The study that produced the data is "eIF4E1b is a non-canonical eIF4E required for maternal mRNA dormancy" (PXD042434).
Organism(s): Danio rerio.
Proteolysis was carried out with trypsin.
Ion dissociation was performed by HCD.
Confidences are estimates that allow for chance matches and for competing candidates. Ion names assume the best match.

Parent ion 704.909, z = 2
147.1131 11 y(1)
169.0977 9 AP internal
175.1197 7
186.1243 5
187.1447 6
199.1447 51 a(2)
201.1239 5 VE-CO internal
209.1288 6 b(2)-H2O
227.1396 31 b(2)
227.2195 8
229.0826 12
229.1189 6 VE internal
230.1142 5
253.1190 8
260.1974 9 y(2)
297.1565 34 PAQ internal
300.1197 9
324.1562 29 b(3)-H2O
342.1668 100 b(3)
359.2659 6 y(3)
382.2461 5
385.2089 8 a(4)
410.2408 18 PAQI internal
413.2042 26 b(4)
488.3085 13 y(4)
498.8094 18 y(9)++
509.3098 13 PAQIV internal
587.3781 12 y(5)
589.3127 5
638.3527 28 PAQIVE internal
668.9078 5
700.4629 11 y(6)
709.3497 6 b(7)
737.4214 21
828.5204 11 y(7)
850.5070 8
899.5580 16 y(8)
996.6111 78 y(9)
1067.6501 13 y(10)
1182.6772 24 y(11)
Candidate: [Delta:H(2)C(2)]-ISDAPAQIVEVLK (high, 85%)
Mods: an acetaldehyde adduct on the N-terminus
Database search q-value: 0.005
Measured neutral mass: 1407.803 Da